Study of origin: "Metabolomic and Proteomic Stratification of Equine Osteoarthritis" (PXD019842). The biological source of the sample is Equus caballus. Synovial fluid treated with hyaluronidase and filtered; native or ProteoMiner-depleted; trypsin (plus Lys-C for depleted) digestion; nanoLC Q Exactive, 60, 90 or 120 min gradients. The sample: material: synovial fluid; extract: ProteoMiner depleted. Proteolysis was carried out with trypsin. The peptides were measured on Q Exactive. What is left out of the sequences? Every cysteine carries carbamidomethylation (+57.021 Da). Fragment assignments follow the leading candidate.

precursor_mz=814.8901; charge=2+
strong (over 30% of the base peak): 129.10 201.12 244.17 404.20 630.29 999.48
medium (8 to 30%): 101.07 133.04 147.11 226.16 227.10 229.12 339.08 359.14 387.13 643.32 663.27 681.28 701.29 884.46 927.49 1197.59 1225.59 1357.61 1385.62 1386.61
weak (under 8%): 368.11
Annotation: 147.11 y1; 244.17 y2; 404.20 y3; 630.29 y5; 229.12 b2; 884.46 b8; 999.48 b9; 1225.59 b11; 1385.62 b12; 129.10 y1-H2O; 226.16 y2-H2O; 201.12 a2; 1197.59 a11; 1357.61 a12; 227.10 int PE; 387.13 int PEC; 101.07 imm. Q; 133.04 imm. C(cam); 1386.61 b12 isotope
Top candidate: DLQTAQRADPECPK
Confidence: probable
Molecular formula: C66H109N21O25S
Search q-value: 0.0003
Source protein: Complement C3 (C3, A0A9L0RG95)
Order not shown by the fragments: D1-L2, Q3-A8, P10-E11